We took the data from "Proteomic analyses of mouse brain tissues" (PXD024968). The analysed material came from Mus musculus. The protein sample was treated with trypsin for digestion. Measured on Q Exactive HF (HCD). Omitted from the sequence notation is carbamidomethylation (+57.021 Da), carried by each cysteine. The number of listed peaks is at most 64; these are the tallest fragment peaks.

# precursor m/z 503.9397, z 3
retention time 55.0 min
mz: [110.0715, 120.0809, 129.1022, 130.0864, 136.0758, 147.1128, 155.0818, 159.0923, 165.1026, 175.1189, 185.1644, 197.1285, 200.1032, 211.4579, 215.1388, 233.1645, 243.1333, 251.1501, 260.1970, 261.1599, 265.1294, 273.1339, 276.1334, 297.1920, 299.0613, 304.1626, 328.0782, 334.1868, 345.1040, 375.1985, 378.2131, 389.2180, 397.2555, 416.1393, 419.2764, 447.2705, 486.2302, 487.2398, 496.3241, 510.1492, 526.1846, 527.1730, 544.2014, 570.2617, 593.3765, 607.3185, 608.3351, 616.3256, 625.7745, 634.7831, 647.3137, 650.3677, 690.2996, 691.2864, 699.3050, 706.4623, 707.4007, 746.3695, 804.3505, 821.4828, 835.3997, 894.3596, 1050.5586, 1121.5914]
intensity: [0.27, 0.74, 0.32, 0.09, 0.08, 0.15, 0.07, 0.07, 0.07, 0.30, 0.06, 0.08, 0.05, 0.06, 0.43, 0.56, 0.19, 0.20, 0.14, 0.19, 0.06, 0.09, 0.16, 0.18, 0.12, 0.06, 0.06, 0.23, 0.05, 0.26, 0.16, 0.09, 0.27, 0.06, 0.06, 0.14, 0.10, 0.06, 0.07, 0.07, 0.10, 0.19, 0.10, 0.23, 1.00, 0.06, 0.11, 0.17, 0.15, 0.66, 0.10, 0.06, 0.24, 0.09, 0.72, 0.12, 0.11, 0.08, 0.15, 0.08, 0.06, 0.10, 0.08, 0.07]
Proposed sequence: LFQADNDLPVHLK
Reliability: secure, 99%
PTMs: none; Molecular formula: C69H108N18O20; Precursor mass error: -1.0 ppm; Bonds covered: 10 of 12; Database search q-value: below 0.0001; Source protein: Cytochrome c oxidase subunit 7A1, mitochondrial (Cox7a1, P56392); Position in protein: 32-44; Taxon: Mus musculus; Residues whose order the peaks leave open: L1-F2, D5-N6
Fragment annotation: {"immonium H": 110.0715, "immonium F": 120.0809, "y1-H2O": 129.1022, "y1-NH3": 130.0864, "y1": 147.1128, "a2": 233.1645, "y2": 260.1970, "b2": 261.1599, "y5^2": 297.1920, "internal-PVH": 334.1868, "internal-DND": 345.1040, "b3": 389.2180, "y3": 397.2555, "internal-ADND": 416.1393, "internal-LPVH": 447.2705, "y4": 496.3241, "y5": 593.3765, "y11-H2O^2": 616.3256, "y6": 706.4623, "b7": 804.3505, "y7": 821.4828, "y9": 1050.5586, "y10": 1121.5914}